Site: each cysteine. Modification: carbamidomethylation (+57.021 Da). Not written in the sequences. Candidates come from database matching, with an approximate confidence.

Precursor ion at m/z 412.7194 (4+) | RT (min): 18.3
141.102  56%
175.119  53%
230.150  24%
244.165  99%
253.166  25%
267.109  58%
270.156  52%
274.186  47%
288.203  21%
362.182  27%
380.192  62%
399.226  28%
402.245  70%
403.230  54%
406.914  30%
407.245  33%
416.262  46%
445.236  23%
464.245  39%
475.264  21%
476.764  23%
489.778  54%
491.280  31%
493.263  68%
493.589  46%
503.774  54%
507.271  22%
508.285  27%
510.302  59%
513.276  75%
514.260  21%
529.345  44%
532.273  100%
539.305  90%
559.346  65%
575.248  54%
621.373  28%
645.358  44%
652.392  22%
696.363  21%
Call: (ac)-KSGGASHSELIHNLR
How sure: 99%
Other contenders: none
Modifications: acetylation on the N-terminus
Chemical formula: C69H114N24O23
Calculated mass: 1646.8489 Da
Share of listed intensity explained: 23%
Neutral mass: 1646.848 Da
Fragment ions: 175.119: y1; 288.203: y2; 402.245: y3; 539.305: y4; 270.156: y4^2+; 652.392: y5; 491.280: y8^2+; 445.236: y12^3+; 464.245: y13^3+; 230.150: a2

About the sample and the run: Species sampled: Homo sapiens. Protein amino groups acetylated, ubiquitin removed by USP2 catalytic core, freed lysine amines chemically tagged; ubiquitinated peptides isolated by COFRADIC fractionation; LC-MS/MS on Q Exactive. Method used for fragmentation: HCD.